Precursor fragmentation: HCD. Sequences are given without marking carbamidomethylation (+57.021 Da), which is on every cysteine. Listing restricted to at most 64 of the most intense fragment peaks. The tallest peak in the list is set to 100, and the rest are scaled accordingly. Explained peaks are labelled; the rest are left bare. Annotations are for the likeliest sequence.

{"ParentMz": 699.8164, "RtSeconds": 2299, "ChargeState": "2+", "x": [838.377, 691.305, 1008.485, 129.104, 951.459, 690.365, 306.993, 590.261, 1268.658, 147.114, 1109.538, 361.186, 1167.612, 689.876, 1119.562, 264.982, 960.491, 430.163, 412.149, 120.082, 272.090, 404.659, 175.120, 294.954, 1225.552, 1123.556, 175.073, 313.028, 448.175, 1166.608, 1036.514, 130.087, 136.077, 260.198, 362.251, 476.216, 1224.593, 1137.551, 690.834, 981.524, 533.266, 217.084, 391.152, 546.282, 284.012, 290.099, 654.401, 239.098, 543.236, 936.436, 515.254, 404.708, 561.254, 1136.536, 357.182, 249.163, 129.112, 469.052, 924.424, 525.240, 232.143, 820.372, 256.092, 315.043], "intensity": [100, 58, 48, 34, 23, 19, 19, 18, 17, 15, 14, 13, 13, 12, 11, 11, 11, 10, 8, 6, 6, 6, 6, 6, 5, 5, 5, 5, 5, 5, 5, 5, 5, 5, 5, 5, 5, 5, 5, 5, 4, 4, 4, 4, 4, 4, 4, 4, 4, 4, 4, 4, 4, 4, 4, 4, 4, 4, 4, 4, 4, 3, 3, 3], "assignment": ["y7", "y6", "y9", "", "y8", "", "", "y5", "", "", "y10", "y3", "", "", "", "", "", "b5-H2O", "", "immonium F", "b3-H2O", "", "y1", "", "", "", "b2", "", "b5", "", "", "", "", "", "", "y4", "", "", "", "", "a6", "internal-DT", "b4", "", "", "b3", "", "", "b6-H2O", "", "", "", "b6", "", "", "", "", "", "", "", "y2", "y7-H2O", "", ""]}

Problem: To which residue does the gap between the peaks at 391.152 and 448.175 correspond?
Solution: The step is 57.023; glycine (G) has residue mass 57.021 and matches it.

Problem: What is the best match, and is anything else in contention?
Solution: SSDTGLFTNDEGR, confident

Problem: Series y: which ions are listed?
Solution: y1, y2, y3, y4, y5, y6, y7, y8, y9 and y10.

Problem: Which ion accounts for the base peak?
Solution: That's y7 at m/z 838.377, in other words the last 7 residues (FTNDEGR), charge 1+.

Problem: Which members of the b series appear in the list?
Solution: b2, b3, b4, b5 and b6.